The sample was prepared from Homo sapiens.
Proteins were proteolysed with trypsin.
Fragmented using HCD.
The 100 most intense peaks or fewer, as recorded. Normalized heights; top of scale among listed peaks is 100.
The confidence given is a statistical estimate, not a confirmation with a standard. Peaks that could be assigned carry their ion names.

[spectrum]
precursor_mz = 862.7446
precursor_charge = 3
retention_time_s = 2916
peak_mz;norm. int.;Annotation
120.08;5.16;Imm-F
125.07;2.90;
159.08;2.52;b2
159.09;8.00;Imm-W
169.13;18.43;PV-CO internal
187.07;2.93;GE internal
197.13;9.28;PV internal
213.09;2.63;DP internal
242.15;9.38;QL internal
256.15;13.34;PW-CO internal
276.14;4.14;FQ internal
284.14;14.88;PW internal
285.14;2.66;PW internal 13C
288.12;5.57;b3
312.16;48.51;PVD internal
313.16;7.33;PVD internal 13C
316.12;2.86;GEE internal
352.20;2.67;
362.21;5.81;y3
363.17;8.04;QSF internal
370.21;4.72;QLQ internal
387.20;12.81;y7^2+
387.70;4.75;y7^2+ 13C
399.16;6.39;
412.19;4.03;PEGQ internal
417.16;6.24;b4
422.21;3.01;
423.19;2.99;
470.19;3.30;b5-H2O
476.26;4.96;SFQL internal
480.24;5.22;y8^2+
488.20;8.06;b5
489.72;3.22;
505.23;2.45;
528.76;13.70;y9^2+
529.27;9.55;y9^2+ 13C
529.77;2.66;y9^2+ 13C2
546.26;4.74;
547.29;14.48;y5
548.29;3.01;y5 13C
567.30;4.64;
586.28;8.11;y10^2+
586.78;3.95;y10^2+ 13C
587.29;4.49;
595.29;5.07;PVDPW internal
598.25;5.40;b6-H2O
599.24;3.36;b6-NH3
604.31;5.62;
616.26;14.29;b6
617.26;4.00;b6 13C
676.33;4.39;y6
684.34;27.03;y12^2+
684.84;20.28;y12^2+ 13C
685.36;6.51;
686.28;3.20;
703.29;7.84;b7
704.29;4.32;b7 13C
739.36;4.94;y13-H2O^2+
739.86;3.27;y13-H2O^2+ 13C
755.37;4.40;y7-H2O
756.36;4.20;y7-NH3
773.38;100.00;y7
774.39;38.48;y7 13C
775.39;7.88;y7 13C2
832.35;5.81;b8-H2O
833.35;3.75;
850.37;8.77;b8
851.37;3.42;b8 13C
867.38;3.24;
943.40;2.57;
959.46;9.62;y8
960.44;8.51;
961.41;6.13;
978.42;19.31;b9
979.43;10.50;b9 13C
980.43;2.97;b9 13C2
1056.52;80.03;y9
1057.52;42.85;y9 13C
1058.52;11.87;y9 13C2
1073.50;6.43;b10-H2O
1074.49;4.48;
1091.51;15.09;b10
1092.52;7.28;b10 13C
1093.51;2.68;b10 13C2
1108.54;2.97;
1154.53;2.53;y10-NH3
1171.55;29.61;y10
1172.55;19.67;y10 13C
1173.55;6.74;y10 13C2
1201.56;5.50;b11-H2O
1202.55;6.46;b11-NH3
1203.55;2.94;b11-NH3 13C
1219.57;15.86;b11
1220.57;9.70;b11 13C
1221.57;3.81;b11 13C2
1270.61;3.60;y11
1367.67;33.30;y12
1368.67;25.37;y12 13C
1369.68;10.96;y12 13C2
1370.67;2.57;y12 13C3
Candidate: TGEEAQSFQLQPVDPWPEGQSQK (99%)
Elemental formula: C113H168N30O40 | Error: +3.3 ppm | Intensity explained: 92% | Backbone bonds with an ion: 18 of 22 | Organism: Homo sapiens | Observed mass: 2585.212 Da